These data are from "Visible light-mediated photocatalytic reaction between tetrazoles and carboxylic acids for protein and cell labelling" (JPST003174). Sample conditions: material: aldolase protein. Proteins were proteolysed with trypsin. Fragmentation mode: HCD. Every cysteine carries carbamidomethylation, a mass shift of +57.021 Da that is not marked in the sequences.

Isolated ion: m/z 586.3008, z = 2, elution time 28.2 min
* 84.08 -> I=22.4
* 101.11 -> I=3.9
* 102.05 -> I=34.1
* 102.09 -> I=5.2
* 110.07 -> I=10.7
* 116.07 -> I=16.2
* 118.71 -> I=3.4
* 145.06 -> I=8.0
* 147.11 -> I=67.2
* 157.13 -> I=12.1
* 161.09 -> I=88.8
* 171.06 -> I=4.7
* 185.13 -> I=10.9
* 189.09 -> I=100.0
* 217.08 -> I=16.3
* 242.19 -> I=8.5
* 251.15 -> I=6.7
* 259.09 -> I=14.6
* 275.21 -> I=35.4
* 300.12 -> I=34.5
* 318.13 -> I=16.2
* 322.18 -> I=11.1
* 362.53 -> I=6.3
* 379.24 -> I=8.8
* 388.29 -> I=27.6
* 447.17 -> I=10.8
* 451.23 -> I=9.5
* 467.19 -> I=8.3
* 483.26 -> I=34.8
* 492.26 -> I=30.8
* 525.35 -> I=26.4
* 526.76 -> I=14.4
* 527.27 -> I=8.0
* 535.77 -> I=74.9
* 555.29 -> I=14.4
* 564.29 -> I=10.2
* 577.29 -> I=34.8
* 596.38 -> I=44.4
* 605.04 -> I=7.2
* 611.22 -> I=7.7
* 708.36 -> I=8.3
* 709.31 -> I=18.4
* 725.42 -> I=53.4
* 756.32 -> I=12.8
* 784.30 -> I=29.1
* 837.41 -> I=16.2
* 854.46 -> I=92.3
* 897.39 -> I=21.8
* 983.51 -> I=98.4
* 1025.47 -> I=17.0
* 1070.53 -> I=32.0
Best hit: TSEEEAHLKK, probability 99%
Mods: none
Formula: C49H82N14O19
Theoretical neutral mass: 1170.5881 Da
Error: -0.9 ppm
Backbone bonds with an ion: 9 of 9
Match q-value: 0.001
Order not fixed by the main ion series: none
Identified fragments:
84.08 immonium K-NH3
101.11 immonium K
102.05 immonium E
110.07 immonium H
147.11 y(1)
161.09 a(2)
189.09 b(2)
217.08 internal SE
242.19 internal LK
251.15 internal HL
259.09 internal EE
275.21 y(2)
300.12 b(3)-H2O
318.13 b(3)
322.18 internal AHL
379.24 internal HLK
388.29 y(3)
447.17 b(4)
451.23 internal EAHL
467.19 internal EEAH
483.26 y(8)-H2O++
492.26 y(8)++
525.35 y(4)
526.76 y(9)-H2O++
535.77 y(9)++
577.29 prec-H2O++
596.38 y(5)
725.42 y(6)
784.30 b(7)
854.46 y(7)
897.39 b(8)
983.51 y(8)
1070.53 y(9)